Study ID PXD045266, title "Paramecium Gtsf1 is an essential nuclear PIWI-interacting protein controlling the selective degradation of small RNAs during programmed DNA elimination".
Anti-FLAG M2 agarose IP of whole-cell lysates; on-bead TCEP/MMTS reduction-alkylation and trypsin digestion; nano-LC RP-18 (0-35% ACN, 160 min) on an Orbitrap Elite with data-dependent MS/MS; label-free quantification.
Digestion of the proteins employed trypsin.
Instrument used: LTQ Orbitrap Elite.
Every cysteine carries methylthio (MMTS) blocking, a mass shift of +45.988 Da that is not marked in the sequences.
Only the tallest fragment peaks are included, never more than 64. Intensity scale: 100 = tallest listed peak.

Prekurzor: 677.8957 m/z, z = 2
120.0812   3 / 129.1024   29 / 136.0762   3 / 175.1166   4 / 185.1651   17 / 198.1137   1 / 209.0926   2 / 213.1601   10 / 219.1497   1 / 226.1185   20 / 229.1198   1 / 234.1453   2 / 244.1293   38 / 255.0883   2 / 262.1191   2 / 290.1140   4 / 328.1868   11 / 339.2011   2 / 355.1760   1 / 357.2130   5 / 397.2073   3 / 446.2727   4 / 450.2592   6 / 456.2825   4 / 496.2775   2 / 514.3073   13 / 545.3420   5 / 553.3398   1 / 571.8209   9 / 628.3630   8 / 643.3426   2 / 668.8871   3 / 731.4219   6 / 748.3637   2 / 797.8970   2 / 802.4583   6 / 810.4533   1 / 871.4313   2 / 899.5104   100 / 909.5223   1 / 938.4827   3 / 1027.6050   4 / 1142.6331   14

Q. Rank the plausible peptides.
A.
* VLDKPAWVSIAR - 99%

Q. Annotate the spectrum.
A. 175.1166 y1, 185.1651 a2, 213.1601 b2, 229.1198 int(LD), 244.1293 int(DK), 328.1868 b3, 355.1760 int(PAW), 357.2130 y6-H2O++, 446.2727 y4, 450.2592 y8++, 456.2825 b4, 514.3073 y9++, 545.3420 y5, 553.3398 b5, 571.8209 y10++, 628.3630 y11++, 668.8871 precursor-H2O++, 731.4219 y6, 802.4583 y7, 810.4533 b7, 899.5104 y8, 909.5223 b8, 1027.6050 y9, 1142.6331 y10

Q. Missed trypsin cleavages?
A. There are none.

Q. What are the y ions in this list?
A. y1, y4, y5, y6, y7, y8, y9, y10 and y11.

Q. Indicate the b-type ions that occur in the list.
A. b2, b3, b4, b5, b7 and b8.

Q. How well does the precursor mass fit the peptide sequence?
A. Calc. m/z 677.8957, error 0.0 ppm.